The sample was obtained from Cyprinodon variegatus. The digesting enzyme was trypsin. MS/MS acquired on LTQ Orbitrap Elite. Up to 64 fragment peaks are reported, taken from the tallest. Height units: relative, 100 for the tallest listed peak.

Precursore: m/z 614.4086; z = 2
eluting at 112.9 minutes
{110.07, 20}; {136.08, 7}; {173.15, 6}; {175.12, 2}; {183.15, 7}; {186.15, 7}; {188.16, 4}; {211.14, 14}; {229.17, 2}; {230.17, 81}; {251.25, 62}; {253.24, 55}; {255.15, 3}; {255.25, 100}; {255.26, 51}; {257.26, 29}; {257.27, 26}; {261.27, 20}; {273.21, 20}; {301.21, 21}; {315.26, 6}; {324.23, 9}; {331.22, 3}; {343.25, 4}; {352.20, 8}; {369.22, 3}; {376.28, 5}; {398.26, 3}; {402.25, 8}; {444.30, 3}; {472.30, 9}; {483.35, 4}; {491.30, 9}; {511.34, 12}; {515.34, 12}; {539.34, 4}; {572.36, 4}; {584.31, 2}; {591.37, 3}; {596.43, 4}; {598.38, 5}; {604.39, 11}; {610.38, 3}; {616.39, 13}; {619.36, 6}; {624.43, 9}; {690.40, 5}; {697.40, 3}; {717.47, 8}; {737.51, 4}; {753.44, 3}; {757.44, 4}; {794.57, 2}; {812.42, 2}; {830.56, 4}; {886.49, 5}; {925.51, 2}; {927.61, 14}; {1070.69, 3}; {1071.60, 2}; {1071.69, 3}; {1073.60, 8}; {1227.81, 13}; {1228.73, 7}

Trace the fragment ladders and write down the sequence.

The precursor has m/z 614.4086 and charge 2+, which gives a neutral mass of 1226.803 Da.

The y series is read from the C-terminus and starts from water plus a proton (19.018):
y2 491.30: +472.28 = perhaps D + K(+229.16) (order unknown)
y3 604.39: +113.09 = L/I
y4 717.47: +113.08 = L/I
y5 830.56: +113.09 = L/I
y6 927.61: +97.05 = P
Beyond the last y ion, up to the whole peptide (MH+): 300.20 = A with the terminal +229.16

In the b series, reading runs from the N-terminus and begins at a proton (1.007):
b1 301.21: +300.20 = A with the terminal +229.16
b2 398.26: +97.05 = P
b3 511.34: +113.08 = L/I
b4 624.43: +113.09 = L/I
b5 737.51: +113.08 = L/I
Going from the last b ion to the whole peptide (MH+ minus water): 472.29 = perhaps D + K(+229.16) (order unknown)

From these steps alone: [TMT6plex]-APLLL<472.28>. I and L are not distinguished.

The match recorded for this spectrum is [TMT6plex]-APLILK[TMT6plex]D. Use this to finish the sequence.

K[TMT6plex]D weighs 472.285, for the gap of 472.28.
Peptide mass: 1226.800 Da (calculated).

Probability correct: 95%
Labelled peaks:
230.17 intact tag
273.21 a(1)
301.21 b(1)
398.26 b(2)
483.35 a(3)
491.30 y(2)
511.34 b(3)
596.43 a(4)
604.39 y(3)
624.43 b(4)
717.47 y(4)
737.51 b(5)
830.56 y(5)
927.61 y(6)
1227.81 precursor
Another precursor seems to contribute: [TMT6plex]-TALTHYLDITNPPR, 3+, precursor 614.34. Ions: y(1) 175.12, y(3) 369.22, b(2) 402.25, b(3) 515.34, y(5) 584.31, b(4) 616.39, y(6) 697.40, b(5) 753.44, y(7) 812.42, y(8) 925.51